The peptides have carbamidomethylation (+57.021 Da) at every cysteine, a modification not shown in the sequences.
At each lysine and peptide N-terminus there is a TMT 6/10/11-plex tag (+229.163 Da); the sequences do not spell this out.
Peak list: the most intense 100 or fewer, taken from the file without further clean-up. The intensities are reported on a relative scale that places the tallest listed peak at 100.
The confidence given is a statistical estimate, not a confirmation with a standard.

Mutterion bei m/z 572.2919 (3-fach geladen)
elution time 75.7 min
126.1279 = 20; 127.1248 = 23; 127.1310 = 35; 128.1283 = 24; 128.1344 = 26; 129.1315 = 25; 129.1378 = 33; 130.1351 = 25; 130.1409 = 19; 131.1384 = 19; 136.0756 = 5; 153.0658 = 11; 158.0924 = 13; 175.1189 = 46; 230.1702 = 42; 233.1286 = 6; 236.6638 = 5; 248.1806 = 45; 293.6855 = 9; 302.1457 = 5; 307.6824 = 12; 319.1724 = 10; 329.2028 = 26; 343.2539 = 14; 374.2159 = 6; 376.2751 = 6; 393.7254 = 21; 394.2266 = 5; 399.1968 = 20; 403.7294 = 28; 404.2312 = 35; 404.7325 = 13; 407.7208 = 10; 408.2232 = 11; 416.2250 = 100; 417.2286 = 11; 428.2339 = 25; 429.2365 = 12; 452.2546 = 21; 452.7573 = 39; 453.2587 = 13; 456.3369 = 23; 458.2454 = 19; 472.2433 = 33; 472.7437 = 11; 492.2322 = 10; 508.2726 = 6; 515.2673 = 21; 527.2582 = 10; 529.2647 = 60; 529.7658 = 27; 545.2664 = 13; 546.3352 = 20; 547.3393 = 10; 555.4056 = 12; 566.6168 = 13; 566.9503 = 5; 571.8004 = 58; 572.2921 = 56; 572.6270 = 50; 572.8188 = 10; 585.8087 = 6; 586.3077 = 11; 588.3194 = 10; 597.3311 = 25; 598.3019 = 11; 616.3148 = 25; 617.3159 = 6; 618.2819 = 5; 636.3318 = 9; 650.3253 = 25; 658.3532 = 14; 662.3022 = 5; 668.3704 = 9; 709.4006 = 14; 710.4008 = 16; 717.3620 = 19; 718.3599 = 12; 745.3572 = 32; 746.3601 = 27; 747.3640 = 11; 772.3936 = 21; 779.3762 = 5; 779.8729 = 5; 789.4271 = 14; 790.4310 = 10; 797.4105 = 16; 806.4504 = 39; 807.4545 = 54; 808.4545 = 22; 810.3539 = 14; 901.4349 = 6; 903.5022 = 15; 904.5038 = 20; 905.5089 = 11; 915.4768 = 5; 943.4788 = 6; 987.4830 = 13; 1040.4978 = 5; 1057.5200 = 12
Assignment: RNNAEENLEPSGR
Confidence: confident, 99%
PTMs: only the fixed ones | Formula: C66[13C]4H116N23[15N]O26 | Calculated mass: 1713.8597 Da | Intensity explained: 49% | Cleavages seen: 8 of 12 | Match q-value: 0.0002 | Protein: OTU domain-containing protein 3 (OTUD3, Q5T2D3) | Taxon: Homo sapiens | Order not shown by the fragments: R1-N3, A4-E5, S11-G12
Explained peaks:
* 175.12 = y1
* 319.17 = y3
* 416.23 = y4
* 545.27 = y5
* 658.35 = y6
* 772.39 = y7
* 901.43 = y8
* 307.68 = b3 2+
* 407.72 = b5 2+
* 943.48 = b6
* 472.24 = b6 2+
* 1057.52 = b7
* 529.26 = b7 2+
* 585.81 = b8 2+
* 650.33 = b9 2+
* 158.09 = y1-NH3
* 302.15 = y3-NH3
* 399.20 = y4-NH3
* 527.26 = y5-H2O
* 597.33 = b3-NH3
* 668.37 = b4-NH3
* 797.41 = b5-NH3
* 1040.50 = b7-NH3
* 566.62 = prec-NH3 3+
* 572.29 = prec 3+
* 230.17 = intact tag
* 126.13 = reporter ion
* 127.12 = reporter ion
* 127.13 = reporter ion
* 128.13 = reporter ion
* 128.13 = reporter ion
* 129.13 = reporter ion
* 129.14 = reporter ion
* 130.14 = reporter ion
* 130.14 = reporter ion
* 131.14 = reporter ion
* 417.23 = y4 13C
* 472.74 = b6 2+ 13C
* 529.77 = b7 2+ 13C
* 566.95 = prec-NH3 3+ 13C
* 572.63 = prec 3+ 13C

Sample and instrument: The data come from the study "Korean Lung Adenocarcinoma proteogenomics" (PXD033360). Species sampled: Homo sapiens. Recorded for this sample: material: lung tissue; clinical group: never-smoker lung adenocarcinoma without EGFR or ALK alteration; extract: tryptic peptides, high-pH reversed-phase fraction, global proteome; fraction: 1. The proteins were cleaved with trypsin. The measurements used Q Exactive as the mass spectrometer and HCD for fragmentation.